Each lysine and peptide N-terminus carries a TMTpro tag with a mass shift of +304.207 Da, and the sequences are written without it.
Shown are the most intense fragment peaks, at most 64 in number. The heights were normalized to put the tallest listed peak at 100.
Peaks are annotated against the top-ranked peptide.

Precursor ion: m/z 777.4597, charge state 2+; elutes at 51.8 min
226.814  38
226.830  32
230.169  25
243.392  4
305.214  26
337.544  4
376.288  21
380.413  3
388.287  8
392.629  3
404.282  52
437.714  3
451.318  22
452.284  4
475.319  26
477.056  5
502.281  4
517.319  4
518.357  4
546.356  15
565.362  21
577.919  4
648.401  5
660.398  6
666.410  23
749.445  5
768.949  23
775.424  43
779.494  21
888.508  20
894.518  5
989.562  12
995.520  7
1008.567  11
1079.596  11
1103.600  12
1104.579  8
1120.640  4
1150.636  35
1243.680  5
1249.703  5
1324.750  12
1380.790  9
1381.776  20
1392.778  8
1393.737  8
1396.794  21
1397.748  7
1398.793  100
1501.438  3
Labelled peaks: 451.318 = y_1 +K | 565.362 = y_2 +N | 666.410 = y_3 +T | 779.494 = y_4 +L | 894.518 = y_5 +D | 1008.567 = y_6 +N | 1079.596 = y_7 +A | 1150.636 = y_8 +A | 404.282 = b_1 +V | 475.319 = b_2 +A | 546.356 = b_3 +A | 660.398 = b_4 +N | 775.424 = b_5 +D | 888.508 = b_6 +L | 989.562 = b_7 +T | 1103.600 = b_8 +N | 648.401 = y_3-H2O | 376.288 = a_1 | 518.357 = a_3 | 768.949 = precursor-NH3^2 | 305.214 = whole tag
Candidate: VAANDLTNK (prob. 99%)
Modifications: only the fixed ones
Elemental formula: C55[13C]14H118N14[15N]4O21
Calculated mass: 1552.9070 Da
Matched intensity: 53%
Backbone bonds with an ion: 8 of 8
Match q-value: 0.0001
Protein: Biopolymer transporter ExbD (Bd0418, Q6MQP2)
Species: Bdellovibrio bacteriovorus
Measured neutral mass: 1552.905 Da

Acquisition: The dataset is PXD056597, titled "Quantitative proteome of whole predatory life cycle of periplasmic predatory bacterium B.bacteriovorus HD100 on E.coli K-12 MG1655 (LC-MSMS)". Sample from Bdellovibrio bacteriovorus HD100. Digestion was done with trypsin. MS/MS acquired on Orbitrap Fusion Lumos.